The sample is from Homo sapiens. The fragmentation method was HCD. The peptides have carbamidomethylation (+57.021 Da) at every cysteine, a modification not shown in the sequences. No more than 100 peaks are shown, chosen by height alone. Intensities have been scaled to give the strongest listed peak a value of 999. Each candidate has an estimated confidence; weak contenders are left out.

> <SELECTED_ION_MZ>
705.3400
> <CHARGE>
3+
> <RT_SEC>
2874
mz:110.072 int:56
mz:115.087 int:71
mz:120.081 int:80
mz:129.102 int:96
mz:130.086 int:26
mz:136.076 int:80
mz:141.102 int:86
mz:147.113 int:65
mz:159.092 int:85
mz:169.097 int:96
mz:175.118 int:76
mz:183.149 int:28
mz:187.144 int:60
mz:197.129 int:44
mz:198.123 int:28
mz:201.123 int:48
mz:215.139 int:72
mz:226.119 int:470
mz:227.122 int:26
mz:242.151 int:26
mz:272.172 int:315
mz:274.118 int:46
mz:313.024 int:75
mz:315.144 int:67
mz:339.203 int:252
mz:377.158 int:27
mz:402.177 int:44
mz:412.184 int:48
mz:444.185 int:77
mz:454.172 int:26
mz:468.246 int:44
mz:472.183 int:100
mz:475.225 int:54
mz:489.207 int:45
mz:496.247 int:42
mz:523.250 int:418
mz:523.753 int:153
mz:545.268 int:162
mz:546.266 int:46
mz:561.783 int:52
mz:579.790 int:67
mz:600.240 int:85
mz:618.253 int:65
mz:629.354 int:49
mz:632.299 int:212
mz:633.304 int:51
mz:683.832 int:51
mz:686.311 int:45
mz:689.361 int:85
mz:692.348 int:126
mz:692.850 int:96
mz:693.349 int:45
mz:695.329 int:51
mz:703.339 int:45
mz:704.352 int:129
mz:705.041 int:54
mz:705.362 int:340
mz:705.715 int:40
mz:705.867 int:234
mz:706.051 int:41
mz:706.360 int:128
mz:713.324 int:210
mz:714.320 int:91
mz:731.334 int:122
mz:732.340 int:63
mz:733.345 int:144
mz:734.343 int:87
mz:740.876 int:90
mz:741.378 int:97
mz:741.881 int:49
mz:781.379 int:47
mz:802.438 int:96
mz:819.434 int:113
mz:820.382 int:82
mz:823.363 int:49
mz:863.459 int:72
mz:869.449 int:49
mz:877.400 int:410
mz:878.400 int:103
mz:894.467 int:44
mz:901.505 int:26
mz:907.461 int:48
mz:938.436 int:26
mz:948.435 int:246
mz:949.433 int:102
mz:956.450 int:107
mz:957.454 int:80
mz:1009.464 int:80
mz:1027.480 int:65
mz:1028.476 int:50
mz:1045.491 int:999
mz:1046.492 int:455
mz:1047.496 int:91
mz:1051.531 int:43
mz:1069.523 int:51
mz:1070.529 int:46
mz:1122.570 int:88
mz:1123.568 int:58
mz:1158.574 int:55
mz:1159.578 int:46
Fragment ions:
y_1 175.118
y_2 272.172
y_5 545.268
y_6 632.299
y_7 733.345
y_8 820.382
y_9 877.400
y_10 948.435
y_11 1045.491
y_11(2+) 523.250
y_12 1158.574
y_12(2+) 579.790
y_14(2+) 692.348
b_5 618.253
b_6 731.334
b_8 956.450
b_9 1069.523
y_8-NH3(2+) 402.177
y_11-H2O 1027.480
y_14-NH3(2+) 683.832
b_4-H2O 472.183
b_5-H2O 600.240
b_6-H2O 713.324
b_8-H2O 938.436
b_9-H2O 1051.531
a_6 703.339
internal PA-CO 141.102
internal PA 169.097
internal PQ-CO 198.123
internal PQ 226.119
internal QL 242.151
internal SW 274.118
internal WQ 315.144
internal QLP 339.203
internal SSWQ 489.207
W immonium 159.092
internal PQ+i 227.122
y_11(2+)+i 523.753
y_6+i 633.304
y_14(2+)+i 692.850
y_14(2+)+2i 693.349
b_6+i 732.340
y_7+i 734.343
y_9+i 878.400
y_10+i 949.433
b_8+i 957.454
y_11-H2O+i 1028.476
y_11+i 1046.492
y_11+2i 1047.496
b_9+i 1070.529
y_12+i 1159.578
Best hit: ESSWQLPQLPAGSTSGSEPR
Confidence: strong, 90%
Competing matches: none
Mods: none | Formula: C90H140N26O33 | Explained intensity: 67% | Bond coverage: 12 of 19 | Protein match: Putative uncharacterized protein LINC02875 (LINC02875, Q86X59) | Protein positions: 156-175 | Neutral mass: 2112.998 Da